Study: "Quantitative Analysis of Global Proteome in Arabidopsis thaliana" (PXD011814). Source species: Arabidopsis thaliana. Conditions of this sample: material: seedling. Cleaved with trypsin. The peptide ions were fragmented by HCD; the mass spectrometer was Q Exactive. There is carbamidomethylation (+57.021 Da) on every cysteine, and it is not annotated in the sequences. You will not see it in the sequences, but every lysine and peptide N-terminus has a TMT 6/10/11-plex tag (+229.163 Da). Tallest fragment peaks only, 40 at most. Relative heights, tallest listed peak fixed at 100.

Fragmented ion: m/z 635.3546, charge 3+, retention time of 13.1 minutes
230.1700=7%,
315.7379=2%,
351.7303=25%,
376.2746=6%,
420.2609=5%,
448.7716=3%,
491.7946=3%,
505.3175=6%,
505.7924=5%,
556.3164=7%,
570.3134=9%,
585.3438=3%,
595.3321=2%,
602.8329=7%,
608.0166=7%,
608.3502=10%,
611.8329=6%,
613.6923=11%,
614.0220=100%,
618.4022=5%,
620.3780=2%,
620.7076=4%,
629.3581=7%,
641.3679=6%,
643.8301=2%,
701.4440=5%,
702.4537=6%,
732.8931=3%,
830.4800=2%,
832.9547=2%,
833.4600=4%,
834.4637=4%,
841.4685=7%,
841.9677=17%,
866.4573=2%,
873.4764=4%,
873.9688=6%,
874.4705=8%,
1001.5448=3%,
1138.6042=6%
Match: KDHGNEM(ox)IEK (prob. 0.99)
PTMs: oxidation on M7
Molecular formula: C73[13C]12H141N18[15N]3O25S
Theoretical neutral mass: 1903.0442 Da
Precursor mass error: -1.2 ppm
Backbone bonds with an ion: 8 of 9
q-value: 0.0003
Residues whose order the peaks leave open: K1-D2
Fragment assignments: intact tag (230.17), b2^2+ (351.73), y1 (376.27), b3^2+ (420.26), b4^2+ (448.77), y2 (505.32), b5^2+ (505.79), b6^2+ (570.31), parent-64^3+ (614.02), y3 (618.40), b7^2+ (643.83), b2 (702.45), y5-64 (830.48), y7-64 (1001.54), y8-64 (1138.60)